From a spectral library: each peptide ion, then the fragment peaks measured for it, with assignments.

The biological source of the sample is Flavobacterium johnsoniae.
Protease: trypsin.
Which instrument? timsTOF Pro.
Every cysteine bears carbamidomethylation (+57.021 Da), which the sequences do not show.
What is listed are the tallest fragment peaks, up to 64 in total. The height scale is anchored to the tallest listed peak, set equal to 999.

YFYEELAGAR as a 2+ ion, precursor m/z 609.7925
268.10 = 25
272.17 = 24
283.14 = 182 a2
285.13 = 68
293.11 = 51
303.18 = 63 y3
311.14 = 127 b2
366.17 = 25
374.22 = 176 y4
387.14 = 61
439.18 = 25
455.23 = 27
474.20 = 55 b3
487.30 = 170 y5
503.27 = 24
526.28 = 36
535.27 = 40
536.80 = 65
537.31 = 284
548.28 = 37
550.28 = 25
570.26 = 73
582.32 = 33
592.82 = 24
595.29 = 31
598.32 = 26
599.30 = 46 y6-NH3
616.34 = 290 y6
651.35 = 51
655.35 = 38
683.35 = 107
707.42 = 46
727.38 = 86 y7-H2O
735.37 = 26
745.39 = 558 y7
750.42 = 117
760.37 = 75
803.43 = 42
817.44 = 25
821.45 = 260
882.41 = 39
889.47 = 52
892.43 = 78
894.42 = 65
908.45 = 999 y8
935.53 = 165
949.46 = 31
959.46 = 122
984.52 = 605
1006.50 = 31
1025.50 = 33
1038.51 = 47
1055.51 = 132 y9
1057.52 = 25
1065.50 = 50
1086.61 = 43
1111.54 = 37
1177.60 = 272
1179.61 = 37
1200.62 = 95
1218.59 = 49
1220.67 = 396
1527.86 = 32
1904.90 = 29
Confidence: 99%

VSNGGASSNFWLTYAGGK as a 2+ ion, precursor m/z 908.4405
261.16 = 17 y3
300.13 = 13 int NGGA
332.20 = 55 y4
371.15 = 17
415.19 = 26 b5
430.20 = 19
441.22 = 11
451.21 = 11
458.24 = 12 a6
486.23 = 42 b6
495.26 = 70 y5
503.28 = 16
518.20 = 11
538.23 = 18
555.26 = 18 b7-H2O
596.30 = 67 y6
628.32 = 11
642.40 = 11
674.26 = 11
692.29 = 12
703.40 = 22
709.38 = 65 y7
735.28 = 16
751.36 = 17
756.33 = 15 b9-H2O
769.41 = 15
806.88 = 11 y16-NH3 2+
825.39 = 14
843.44 = 20
890.41 = 18
895.47 = 86 y8
898.88 = 14
904.39 = 14 b10-NH3
910.45 = 20
921.41 = 34 b10
952.99 = 11
972.47 = 18
979.95 = 11
982.46 = 11
1042.54 = 22 y9
1071.62 = 11
1073.59 = 15
1106.49 = 12
1156.58 = 20 y10
1178.54 = 12
1243.61 = 17 y11
1262.56 = 11
1298.69 = 11
1299.69 = 12
1330.65 = 35 y12
1332.64 = 19
1480.77 = 23
1500.66 = 12
1606.80 = 22
1613.76 = 13
1629.78 = 41 y16
1699.79 = 18 y17-NH3
1780.82 = 25
1797.86 = 161
1798.80 = 61
1801.81 = 24
1815.86 = 999 precursor
1818.37 = 17
1818.89 = 56
Confidence: 99%

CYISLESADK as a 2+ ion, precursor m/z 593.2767
251.12 = 33
277.15 = 40
288.20 = 44
296.11 = 400 a2
306.09 = 30 b2-H2O
324.10 = 200 b2
330.17 = 38 int SLE
358.21 = 29
409.23 = 41
419.17 = 31 b3-H2O
420.19 = 85
437.19 = 155 b3
462.17 = 59
493.23 = 46
506.21 = 34
508.21 = 31
512.76 = 34
524.22 = 46 b4
526.23 = 29
538.29 = 44
540.30 = 50
549.25 = 159 y5
573.26 = 45
575.28 = 35
576.81 = 43
577.29 = 89
579.32 = 28
585.33 = 102
603.27 = 28
620.25 = 41
662.33 = 237 y6
665.34 = 29
684.34 = 39
716.34 = 35
722.35 = 29
731.36 = 44 y7-H2O
733.39 = 161
740.37 = 60
749.37 = 999 y7
751.38 = 47
753.31 = 34
827.42 = 44
842.46 = 58
844.43 = 66 y8-H2O
862.45 = 731 y8
872.44 = 47
874.49 = 37
884.32 = 35
884.41 = 47
891.50 = 49
909.47 = 42
913.48 = 30
941.44 = 33
959.45 = 43
971.52 = 145
976.49 = 79
1025.52 = 78 y9
1058.51 = 34
1073.48 = 90
1167.54 = 307
1185.59 = 276
1186.46 = 38
1188.69 = 161
1207.58 = 59
Confidence: 99%

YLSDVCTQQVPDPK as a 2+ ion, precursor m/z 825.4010
244.16 = 17 y2
249.16 = 89 a2
250.17 = 26
277.16 = 19 b2
279.16 = 16
351.15 = 15
456.25 = 178 y4
479.21 = 34 b4
507.25 = 19
531.25 = 17
546.24 = 16
550.28 = 39 a5
555.32 = 40 y5
563.25 = 16
578.28 = 117 b5
595.30 = 13
600.26 = 15
617.27 = 24
619.29 = 20
621.16 = 17
640.31 = 25
683.37 = 34 y6
690.35 = 40
708.34 = 16
709.37 = 32
710.31 = 19 a6
713.31 = 22
715.36 = 25
719.82 = 25
722.38 = 13
738.31 = 38 b6
741.31 = 19
744.37 = 14
754.30 = 15
808.85 = 13
811.44 = 18 y7
812.43 = 37
815.90 = 29
816.39 = 58 precursor-H2O 2+
822.42 = 85
831.36 = 21
841.39 = 14
853.41 = 22
912.47 = 42 y8
914.47 = 16
923.44 = 21
1022.41 = 14
1052.49 = 22
1055.49 = 16 y9-NH3
1072.50 = 118 y9
1095.47 = 27 b9
1171.58 = 68 y10
1177.54 = 27 b10-NH3
1179.59 = 54
1194.55 = 84 b10
1262.52 = 14
1331.73 = 19
1350.56 = 19
1373.63 = 65 y12
1376.60 = 15
1557.80 = 19
1636.70 = 28
1648.81 = 999
1651.80 = 136
Confidence: 99%

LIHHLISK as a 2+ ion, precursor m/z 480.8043
251.15 = 44 b4 2+
275.13 = 20
288.20 = 15
341.72 = 20
346.22 = 25
350.74 = 21
364.24 = 88 b3
368.22 = 21
370.20 = 73
388.21 = 67 int IHH
389.21 = 15
391.14 = 17
422.22 = 15
424.26 = 24 y7 2+
424.75 = 33
432.29 = 26
438.18 = 15
445.80 = 15
450.20 = 18
451.26 = 45
463.28 = 16
469.29 = 14
474.30 = 46
476.32 = 18
485.28 = 29
501.29 = 210 b4
513.28 = 37
529.28 = 35
570.31 = 23
579.36 = 19 y5-H2O
580.31 = 20
587.39 = 17
588.31 = 17
597.37 = 177 y5
599.38 = 36
607.34 = 22
614.38 = 173 b5
632.33 = 15
647.30 = 21
648.36 = 35
676.34 = 120
683.33 = 27
694.36 = 77
698.41 = 29
699.49 = 36
716.42 = 30 y6-H2O
727.47 = 79 b6
734.43 = 430 y6
744.39 = 19
746.40 = 51
760.41 = 46
784.42 = 20
790.42 = 34
792.41 = 22
796.48 = 23 b7-H2O
831.39 = 35
833.43 = 84
849.44 = 37
919.62 = 124
930.50 = 14
945.60 = 100
960.60 = 311 precursor
963.54 = 999
1231.73 = 40
Confidence: 99%

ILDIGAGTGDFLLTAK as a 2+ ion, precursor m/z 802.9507
319.20 = 66 y3
320.12 = 30 int GDF
327.24 = 33
342.20 = 719 b3
355.23 = 36
357.18 = 94 int DIGA
370.19 = 89
383.23 = 30
399.23 = 127
427.29 = 155
432.29 = 105
434.21 = 31
455.29 = 96 b4
466.30 = 42
470.26 = 135
498.25 = 39
512.30 = 358 b5
526.29 = 31
538.29 = 81 y11-H2O 2+
545.37 = 43 y5
557.79 = 34
567.30 = 47 y12-NH3 2+
573.26 = 34
575.81 = 46 y12 2+
583.34 = 117 b6
588.25 = 30
590.32 = 47
600.34 = 32
613.37 = 48
622.36 = 38 b7-H2O
623.86 = 47
628.32 = 99
629.34 = 31
640.37 = 122 b7
641.34 = 39
652.26 = 39
680.85 = 35 y14-H2O 2+
686.35 = 32
690.87 = 49
692.43 = 133 y6
701.33 = 42
712.36 = 35
724.42 = 30
743.38 = 37
786.20 = 34
793.92 = 103
807.46 = 89 y7
846.48 = 34 y8-H2O
849.45 = 36
864.48 = 201 y8
866.51 = 48
871.45 = 34
948.52 = 38 y9-NH3
965.55 = 152
1004.49 = 46
1022.55 = 602 y10
1093.59 = 206 y11
1099.55 = 31
1150.61 = 999 y12
1152.63 = 116
1176.61 = 34
1263.69 = 203 y13
1379.74 = 138
1568.86 = 105
Confidence: 99%